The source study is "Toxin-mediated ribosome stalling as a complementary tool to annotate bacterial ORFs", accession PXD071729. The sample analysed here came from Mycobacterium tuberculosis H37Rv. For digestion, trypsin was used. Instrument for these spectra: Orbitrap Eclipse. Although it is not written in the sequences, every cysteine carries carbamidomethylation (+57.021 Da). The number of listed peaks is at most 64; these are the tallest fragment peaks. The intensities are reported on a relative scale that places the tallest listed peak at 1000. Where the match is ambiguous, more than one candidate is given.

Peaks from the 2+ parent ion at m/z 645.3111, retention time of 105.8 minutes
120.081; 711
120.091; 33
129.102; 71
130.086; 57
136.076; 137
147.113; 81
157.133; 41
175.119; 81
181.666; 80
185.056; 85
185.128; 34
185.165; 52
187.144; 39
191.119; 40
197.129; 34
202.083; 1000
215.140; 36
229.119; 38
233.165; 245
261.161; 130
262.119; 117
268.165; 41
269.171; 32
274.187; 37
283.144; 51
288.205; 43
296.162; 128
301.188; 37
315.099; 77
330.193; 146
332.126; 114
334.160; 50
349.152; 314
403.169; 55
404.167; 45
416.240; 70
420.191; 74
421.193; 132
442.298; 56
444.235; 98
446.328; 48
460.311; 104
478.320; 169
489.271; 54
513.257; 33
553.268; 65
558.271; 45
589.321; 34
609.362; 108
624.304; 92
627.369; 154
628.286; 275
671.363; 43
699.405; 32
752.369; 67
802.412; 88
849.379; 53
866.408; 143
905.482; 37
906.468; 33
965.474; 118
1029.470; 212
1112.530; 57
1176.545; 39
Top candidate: IFYNQATM(ox)SAK (confidence 0.99)
Modifications: oxidation on M8; Bond coverage: 7 of 10; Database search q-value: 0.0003; Protein: Biotin-dependent 3-methylcrotonyl-coenzyme A carboxylase beta1 subunit (accD1, I6YDK7); Residues whose order the peaks leave open: T7-A10
Fragment ions: [(120.08, "imm(F)"), (129.10, "y(1)-H2O+"), (130.09, "y(1)-NH3+"), (136.08, "imm(Y)"), (147.11, "y(1)+"), (233.17, "a(2)+"), (261.16, "b(2)+"), (489.27, "y(5)-CH4SO+"), (553.27, "y(5)+"), (624.30, "y(6)+"), (752.37, "y(7)+"), (802.41, "y(8)-CH4SO+"), (849.38, "y(8)-NH3+"), (866.41, "y(8)+"), (965.47, "y(9)-CH4SO+"), (1029.47, "y(9)+"), (1176.55, "y(10)+")]